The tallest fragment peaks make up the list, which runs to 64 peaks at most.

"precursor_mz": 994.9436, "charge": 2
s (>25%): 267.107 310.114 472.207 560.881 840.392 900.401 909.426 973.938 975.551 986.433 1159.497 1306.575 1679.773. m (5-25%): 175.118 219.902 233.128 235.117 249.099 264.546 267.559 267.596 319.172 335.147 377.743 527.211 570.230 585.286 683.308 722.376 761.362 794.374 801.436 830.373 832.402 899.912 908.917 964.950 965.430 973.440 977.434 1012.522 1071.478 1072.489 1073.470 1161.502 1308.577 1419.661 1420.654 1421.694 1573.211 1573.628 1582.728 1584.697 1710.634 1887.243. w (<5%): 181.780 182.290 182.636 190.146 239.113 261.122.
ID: [Carbamyl]-EHPYLFSQC[Carbamidomethyl]QAIHC[Carbamidomethyl]R
P(correct): 0.99
Alternative assignments: nothing close
Chemical formula: C85H125N27O25S2; Error: -2.8 ppm; Matched intensity: 61%; Bonds covered: 11 of 14; Organism: Homo sapiens; Precursor neutral mass: 1987.873 Da
Fragment matches:
| m/z | ion |
|---|---|
| 175.12 | y_1+ |
| 233.13 | PY-CO internal |
| 235.12 | HP internal |
| 261.12 | PY internal |
| 310.11 | b_2+ |
| 335.15 | y_2+ |
| 472.21 | y_3+ |
| 570.23 | b_4+ |
| 585.29 | y_4+ |
| 683.31 | b_5+ |
| 830.37 | b_6+ |
| 840.39 | y_13++ |
| 899.91 | y_14-H2O++ |
| 900.40 | y_14-NH3++ |
| 908.92 | y_14++ |
| 909.43 | y_14++ iso1 |
| 986.43 | precursor-NH3++ |
| 1072.49 | y_8+ |
| 1159.50 | y_9+ |
| 1306.58 | y_10+ |
| 1419.66 | y_11+ |
| 1582.73 | y_12+ |
| 1679.77 | y_13+ |

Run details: The sample derives from Homo sapiens. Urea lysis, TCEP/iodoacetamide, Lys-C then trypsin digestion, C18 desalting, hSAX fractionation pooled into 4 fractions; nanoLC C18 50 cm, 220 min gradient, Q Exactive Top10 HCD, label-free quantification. Sample conditions: strain: NB4; material: cells; medium: RPMI-1640; method: label-free nanoLC-MS/MS, Q Exactive, Top10 HCD. Enzymatic digestion was performed using trypsin. Fragmentation mode: HCD.